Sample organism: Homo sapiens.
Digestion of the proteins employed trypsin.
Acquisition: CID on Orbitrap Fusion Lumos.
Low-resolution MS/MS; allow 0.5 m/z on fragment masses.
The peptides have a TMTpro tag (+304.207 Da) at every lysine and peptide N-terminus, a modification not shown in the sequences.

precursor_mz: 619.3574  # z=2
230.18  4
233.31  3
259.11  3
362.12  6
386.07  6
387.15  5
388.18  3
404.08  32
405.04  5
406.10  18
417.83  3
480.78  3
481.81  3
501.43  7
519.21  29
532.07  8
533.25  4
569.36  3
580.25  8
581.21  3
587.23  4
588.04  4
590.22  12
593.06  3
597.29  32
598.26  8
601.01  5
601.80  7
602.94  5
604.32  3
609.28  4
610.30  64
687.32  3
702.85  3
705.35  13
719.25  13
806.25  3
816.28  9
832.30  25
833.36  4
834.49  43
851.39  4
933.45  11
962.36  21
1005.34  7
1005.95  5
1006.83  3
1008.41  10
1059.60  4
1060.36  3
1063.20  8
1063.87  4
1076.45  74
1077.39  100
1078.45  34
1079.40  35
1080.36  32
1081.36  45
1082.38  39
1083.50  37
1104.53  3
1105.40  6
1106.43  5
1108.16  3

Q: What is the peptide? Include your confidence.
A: TLVSEQTR [confident]

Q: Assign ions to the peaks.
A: 404.08 (y3), 719.25 (y6), 832.30 (y7), 406.10 (b1), 519.21 (b2), 705.35 (b4), 834.49 (b5), 962.36 (b6), 259.11 (y2-NH3), 386.07 (y3-H2O), 687.32 (b4-H2O), 816.28 (b5-H2O), 590.22 (a3), 610.30 (precursor-H2O++), 405.04 (y3 iso1), 833.36 (y7 iso1)

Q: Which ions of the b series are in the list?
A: b1, b2, b4, b5 and b6.